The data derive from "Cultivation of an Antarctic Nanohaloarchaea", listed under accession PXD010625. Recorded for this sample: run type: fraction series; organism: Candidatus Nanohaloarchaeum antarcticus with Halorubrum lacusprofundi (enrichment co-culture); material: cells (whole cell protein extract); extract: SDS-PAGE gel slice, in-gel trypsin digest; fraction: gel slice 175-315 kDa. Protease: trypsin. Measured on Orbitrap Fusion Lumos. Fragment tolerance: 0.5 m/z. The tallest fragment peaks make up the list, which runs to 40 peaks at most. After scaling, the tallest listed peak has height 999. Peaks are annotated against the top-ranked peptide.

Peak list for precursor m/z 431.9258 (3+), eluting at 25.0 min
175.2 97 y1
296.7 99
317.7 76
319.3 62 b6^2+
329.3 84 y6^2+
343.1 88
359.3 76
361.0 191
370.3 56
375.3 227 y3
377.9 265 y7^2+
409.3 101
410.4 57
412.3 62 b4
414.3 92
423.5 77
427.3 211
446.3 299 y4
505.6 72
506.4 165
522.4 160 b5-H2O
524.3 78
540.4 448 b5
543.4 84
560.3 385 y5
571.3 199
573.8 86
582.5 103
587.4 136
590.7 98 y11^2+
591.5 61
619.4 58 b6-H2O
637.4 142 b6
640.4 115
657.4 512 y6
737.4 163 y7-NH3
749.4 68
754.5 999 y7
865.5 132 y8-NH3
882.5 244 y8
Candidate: LGLKQPPNATVR - secure
Modified residues: none
Chemical formula: C57H100N18O16
Calculated mass: 1292.7565 Da
Share of listed intensity explained: 66%
Backbone bonds with an ion: 8 of 11
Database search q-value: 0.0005
Order taken from the database: G2-K4, T10-V11